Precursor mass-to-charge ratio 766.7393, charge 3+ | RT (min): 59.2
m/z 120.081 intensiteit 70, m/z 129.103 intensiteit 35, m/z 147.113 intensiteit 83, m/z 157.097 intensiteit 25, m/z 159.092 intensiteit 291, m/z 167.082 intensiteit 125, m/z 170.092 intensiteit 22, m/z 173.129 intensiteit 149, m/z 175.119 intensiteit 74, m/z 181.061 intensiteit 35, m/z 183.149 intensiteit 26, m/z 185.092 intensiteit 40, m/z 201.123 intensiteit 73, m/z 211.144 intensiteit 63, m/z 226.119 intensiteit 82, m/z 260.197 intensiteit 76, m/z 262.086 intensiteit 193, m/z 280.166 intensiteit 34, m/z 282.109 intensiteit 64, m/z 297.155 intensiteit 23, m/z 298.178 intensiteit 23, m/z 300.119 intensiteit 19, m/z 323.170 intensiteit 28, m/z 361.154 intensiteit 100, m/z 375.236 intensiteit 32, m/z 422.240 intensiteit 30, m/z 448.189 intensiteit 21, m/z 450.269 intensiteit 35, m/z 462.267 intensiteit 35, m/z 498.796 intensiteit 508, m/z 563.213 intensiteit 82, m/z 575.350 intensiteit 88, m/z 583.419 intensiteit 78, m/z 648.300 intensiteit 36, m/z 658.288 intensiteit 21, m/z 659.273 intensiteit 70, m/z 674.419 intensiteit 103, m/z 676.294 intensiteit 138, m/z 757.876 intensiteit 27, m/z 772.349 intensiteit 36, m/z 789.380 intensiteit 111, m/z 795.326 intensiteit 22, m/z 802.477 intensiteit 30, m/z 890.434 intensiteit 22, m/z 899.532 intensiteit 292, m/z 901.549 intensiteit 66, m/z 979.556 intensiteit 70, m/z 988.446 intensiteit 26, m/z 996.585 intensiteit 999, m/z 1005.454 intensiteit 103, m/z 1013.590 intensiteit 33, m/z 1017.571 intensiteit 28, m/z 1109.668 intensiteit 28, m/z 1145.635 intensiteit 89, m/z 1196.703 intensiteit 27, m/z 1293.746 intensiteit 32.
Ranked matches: {"NM[+15.9949]VSDLLTDPSLPPQVISSLR": "99%"}
Modified residues: oxidation on M2
Calculated monoisotopic mass: 2297.1937 Da
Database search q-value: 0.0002
Labelled peaks: int(PS-CO) 157.097 | int(PS-H2O) 167.082 | int(SL-CO) 173.129 | y(1) 175.119 | int(LP-CO) 183.149 | int(PS) 185.092 | int(SL) 201.123 | int(LP) 211.144 | int(PQ) 226.119 | b(2) 262.086 | int(PSL-H2O) 280.166 | int(DPS-H2O) 282.109 | b(3)-CH4SO 297.155 | int(PSL) 298.178 | int(DPS) 300.119 | int(PPQ) 323.170 | b(3) 361.154 | y(3) 375.236 | int(PPQV) 422.240 | b(4) 448.189 | y(8)++ 450.269 | y(4) 462.267 | y(9)++ 498.796 | b(5) 563.213 | y(5) 575.350 | a(6) 648.300 | b(6)-H2O 658.288 | b(6)-NH3 659.273 | y(6) 674.419 | b(6) 676.294 | b(7)-NH3 772.349 | b(7) 789.380 | y(7) 802.477 | b(8) 890.434 | y(8) 899.532 | y(9)-NH3 979.556 | y(9) 996.585 | b(9) 1005.454 | y(10) 1109.668 | y(11) 1196.703 | y(12) 1293.746

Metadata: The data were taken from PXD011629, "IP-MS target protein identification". Recorded for this sample: material: SDS-PAGE gel band of immunoprecipitate; treatment: immunoprecipitation with monoclonal antibody; extract: antibody pull-down, in-gel digest. The enzyme used for digestion was trypsin. Which fragmentation method? HCD.